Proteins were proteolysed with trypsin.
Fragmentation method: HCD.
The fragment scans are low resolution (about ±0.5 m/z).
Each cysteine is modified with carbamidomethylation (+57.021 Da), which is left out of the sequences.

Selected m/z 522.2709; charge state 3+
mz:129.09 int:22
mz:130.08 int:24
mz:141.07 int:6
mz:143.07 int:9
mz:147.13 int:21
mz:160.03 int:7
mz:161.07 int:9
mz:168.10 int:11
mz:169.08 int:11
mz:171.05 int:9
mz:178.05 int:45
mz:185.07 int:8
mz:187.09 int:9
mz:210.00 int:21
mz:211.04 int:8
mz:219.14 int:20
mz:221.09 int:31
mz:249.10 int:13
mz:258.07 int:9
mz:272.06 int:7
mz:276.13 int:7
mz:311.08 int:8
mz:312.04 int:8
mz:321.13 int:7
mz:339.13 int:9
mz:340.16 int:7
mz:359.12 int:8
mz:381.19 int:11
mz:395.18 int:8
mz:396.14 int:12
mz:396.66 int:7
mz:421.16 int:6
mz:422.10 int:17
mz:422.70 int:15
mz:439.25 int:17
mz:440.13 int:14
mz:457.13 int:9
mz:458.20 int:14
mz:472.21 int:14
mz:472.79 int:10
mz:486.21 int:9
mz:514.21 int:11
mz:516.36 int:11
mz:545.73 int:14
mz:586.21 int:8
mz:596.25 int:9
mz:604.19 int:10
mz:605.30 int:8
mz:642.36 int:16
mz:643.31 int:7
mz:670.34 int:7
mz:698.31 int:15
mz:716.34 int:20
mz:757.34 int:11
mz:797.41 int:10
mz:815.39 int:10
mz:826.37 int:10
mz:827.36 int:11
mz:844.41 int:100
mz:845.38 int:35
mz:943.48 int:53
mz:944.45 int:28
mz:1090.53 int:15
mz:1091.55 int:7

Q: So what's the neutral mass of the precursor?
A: A neutral mass of 1563.791 Da follows from (m/z − 1.00728) × 3.

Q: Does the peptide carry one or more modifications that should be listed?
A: No modification to report.

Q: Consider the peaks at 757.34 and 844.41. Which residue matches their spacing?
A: Peak-to-peak difference 87.07; matches serine (S), residue mass 87.03.

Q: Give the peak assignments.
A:
| m/z | ion |
|---|---|
| 147.13 | y1 +K |
| 276.13 | y2 +E |
| 486.21 | y4 +PL |
| 642.36 | y5 +R |
| 757.34 | y6 +D |
| 844.41 | y7 +S |
| 422.70 | y7 2+ |
| 943.48 | y8 +V |
| 472.21 | y8 2+ |
| 1090.53 | y9 +F |
| 545.73 | y9 2+ |
| 596.25 | y10 2+ +T |
| 129.09 | y1-H2O |
| 130.08 | y1-NH3 |
| 258.07 | y2-H2O |
| 826.37 | y7-H2O |
| 827.36 | y7-NH3 |
| 168.10 | b2-H2O |
| 457.13 | b5-H2O |
| 458.20 | b5-NH3 |
| 604.19 | b6-H2O |
| 516.36 | parent-H2O 3+ |
| 643.31 | y5 isotope |
| 845.38 | y7 isotope |
| 944.45 | y8 isotope |
| 1091.55 | y9 isotope |

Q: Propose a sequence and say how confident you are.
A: QGSTTFVSDRPLEK (confident)